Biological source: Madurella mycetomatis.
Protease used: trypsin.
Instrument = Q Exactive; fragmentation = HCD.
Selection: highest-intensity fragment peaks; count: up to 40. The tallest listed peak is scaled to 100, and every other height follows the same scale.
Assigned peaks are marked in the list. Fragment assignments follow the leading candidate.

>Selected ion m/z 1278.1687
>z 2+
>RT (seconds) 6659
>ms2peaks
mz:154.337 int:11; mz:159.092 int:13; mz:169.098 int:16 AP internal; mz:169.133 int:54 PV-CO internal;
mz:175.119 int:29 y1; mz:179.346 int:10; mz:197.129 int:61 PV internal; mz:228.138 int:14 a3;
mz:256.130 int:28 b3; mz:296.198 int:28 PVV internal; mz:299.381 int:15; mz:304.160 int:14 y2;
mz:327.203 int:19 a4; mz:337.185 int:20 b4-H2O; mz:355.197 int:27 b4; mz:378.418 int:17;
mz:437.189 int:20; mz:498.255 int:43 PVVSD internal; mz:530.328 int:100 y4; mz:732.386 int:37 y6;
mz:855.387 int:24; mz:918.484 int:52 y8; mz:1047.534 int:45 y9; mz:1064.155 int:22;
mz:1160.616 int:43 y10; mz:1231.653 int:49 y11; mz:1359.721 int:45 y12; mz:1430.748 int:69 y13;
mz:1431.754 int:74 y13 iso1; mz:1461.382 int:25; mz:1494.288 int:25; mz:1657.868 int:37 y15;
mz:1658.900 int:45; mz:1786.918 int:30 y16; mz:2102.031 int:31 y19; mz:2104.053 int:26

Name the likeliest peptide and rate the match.
SAPVVSDIENLAQALESVSDLLER
Est. probability: 99%